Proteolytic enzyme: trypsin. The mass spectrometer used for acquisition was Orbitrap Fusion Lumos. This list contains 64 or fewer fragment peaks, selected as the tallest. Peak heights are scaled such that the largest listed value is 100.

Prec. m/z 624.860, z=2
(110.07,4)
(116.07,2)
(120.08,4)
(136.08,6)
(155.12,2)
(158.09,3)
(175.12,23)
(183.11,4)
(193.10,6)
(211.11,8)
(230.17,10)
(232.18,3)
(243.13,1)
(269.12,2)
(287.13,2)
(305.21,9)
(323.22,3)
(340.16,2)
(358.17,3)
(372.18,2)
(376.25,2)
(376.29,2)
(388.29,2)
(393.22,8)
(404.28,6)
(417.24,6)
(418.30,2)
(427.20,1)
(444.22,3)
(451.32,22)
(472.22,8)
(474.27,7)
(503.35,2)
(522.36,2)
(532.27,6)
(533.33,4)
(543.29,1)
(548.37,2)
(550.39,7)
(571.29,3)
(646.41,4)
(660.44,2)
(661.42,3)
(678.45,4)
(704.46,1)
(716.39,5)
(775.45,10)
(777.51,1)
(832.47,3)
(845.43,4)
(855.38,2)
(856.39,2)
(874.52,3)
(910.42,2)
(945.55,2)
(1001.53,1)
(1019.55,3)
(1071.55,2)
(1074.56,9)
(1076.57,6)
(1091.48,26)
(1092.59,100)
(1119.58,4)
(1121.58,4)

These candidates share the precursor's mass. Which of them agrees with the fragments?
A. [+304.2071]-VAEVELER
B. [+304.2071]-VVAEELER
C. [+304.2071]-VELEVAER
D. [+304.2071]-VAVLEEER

Answer: C, [+304.2071]-VELEVAER.

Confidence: 99%
Ion assignments:
  158.09 y1-17
  175.12 y1
  287.13 y2-17
  305.21 whole tag
  358.17 y3-17
  376.29 a1
  404.28 b1
  474.27 y4
  533.33 b2
  646.41 b3
  716.39 y6
  775.45 b4
  845.43 y7
  874.52 b5
  945.55 b6